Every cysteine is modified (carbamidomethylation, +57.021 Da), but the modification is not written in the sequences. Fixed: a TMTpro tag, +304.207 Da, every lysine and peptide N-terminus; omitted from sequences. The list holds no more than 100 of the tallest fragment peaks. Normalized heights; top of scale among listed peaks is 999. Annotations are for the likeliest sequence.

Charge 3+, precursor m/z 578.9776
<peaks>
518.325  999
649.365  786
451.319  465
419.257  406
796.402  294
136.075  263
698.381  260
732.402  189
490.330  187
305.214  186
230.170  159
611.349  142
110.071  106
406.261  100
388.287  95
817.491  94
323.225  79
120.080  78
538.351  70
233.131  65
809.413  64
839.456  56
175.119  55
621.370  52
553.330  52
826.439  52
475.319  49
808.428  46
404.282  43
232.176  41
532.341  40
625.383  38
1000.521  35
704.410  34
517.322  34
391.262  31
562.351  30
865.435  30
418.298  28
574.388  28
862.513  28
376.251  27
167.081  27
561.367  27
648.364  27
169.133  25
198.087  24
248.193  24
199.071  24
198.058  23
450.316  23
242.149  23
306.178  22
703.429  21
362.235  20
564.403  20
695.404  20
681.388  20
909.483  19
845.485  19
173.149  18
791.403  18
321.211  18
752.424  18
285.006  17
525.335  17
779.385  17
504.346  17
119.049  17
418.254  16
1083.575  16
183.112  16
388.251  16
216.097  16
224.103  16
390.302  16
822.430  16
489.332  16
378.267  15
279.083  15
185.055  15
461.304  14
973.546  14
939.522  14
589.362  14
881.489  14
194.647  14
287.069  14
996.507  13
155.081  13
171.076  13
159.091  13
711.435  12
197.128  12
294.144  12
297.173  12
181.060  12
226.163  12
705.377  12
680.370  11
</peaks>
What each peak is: 451.32 -> y(1) +K, 226.16 -> y(1)^2, 611.35 -> y(2) +C, 306.18 -> y(2)^2, 698.38 -> y(3) +S, 826.44 -> y(4) +Q, 939.52 -> y(5) +I, 419.26 -> b(1) +N, 518.33 -> b(2) +V, 649.37 -> b(3) +M, 796.40 -> b(4) +M(ox), 909.48 -> b(5) +I, 680.37 -> y(3)-H2O, 808.43 -> y(4)-H2O, 809.41 -> y(4)-NH3, 732.40 -> b(4)-CH4SO, 845.49 -> b(5)-CH4SO, 973.55 -> b(6)-CH4SO, 391.26 -> a(1), 490.33 -> a(2), 621.37 -> a(3), 881.49 -> a(5), 198.09 -> int. QS-H2O, 216.10 -> int. QS, 242.15 -> int. IQ, 279.08 -> int. MM(ox), 305.21 -> tag ion
ID: NVMM(ox)IQSCK
Confidence: 99%
PTMs: oxidation on M4; Elemental formula: C60[13C]14H129N15[15N]4O21S3; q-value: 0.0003; Protein's organism: Mus musculus; Neutral mass: 1733.911 Da

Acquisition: Source organism: Mus musculus. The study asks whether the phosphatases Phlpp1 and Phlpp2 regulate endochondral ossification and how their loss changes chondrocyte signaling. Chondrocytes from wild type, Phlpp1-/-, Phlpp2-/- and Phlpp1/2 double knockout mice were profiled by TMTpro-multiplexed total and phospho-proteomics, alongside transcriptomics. Recorded for this sample: material: chondrocytes; extract: total protein (unenriched); fraction: 01. The proteins had been digested by trypsin. The spectra were recorded on Orbitrap Fusion Lumos.